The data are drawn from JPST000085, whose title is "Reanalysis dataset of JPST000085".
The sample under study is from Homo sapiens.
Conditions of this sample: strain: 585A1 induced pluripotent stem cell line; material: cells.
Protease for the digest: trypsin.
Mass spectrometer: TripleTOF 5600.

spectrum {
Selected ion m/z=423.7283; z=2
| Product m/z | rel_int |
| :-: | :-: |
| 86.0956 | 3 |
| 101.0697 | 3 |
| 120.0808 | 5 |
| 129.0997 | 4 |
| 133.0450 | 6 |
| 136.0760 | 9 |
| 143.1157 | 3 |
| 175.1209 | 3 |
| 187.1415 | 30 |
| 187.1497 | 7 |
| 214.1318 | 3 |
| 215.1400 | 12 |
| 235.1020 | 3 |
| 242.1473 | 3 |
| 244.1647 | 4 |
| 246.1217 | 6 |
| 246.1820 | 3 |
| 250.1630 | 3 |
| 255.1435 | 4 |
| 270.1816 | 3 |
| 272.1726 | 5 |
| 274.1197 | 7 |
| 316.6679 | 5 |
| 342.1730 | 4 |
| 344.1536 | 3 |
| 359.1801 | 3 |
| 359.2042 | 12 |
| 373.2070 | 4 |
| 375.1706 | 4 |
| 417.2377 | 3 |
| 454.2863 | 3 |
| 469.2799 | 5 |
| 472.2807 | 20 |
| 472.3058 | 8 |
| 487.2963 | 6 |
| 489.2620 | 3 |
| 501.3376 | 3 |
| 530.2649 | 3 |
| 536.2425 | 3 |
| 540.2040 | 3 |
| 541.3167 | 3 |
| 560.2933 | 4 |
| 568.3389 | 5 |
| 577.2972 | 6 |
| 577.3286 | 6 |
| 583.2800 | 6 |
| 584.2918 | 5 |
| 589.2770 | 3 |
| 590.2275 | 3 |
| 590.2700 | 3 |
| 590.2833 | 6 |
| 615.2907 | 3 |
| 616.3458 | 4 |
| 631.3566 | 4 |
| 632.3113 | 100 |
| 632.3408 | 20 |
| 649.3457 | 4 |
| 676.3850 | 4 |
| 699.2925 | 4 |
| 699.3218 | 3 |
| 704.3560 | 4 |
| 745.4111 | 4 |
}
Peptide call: TLC[Carbamidomethyl]ISPR
Confidence: 0.99
Mods: carbamidomethylation on C3
Precursor mass error: -1.0 ppm
Matched intensity: 52%
Bond coverage: 6 of 6
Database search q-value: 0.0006
Protein: Exosome complex component RRP42 (EXOSC7, Q15024)
Residues: 123-129
Protein's organism: Homo sapiens
Neutral mass: 845.442 Da
Order taken from the database: none
Ion assignments:
  175.1209 y1
  272.1726 y2
  359.2042 y3
  472.2807 y4
  632.3113 y5
  316.6679 y5++
  745.4111 y6
  373.2070 y6++
  215.1400 b2
  375.1706 b3
  255.1435 y2-NH3
  342.1730 y3-NH3
  454.2863 y4-H2O
  615.2907 y5-NH3
  187.1415 a2
  86.0956 Imm-L/I
  133.0450 Imm-C(cam)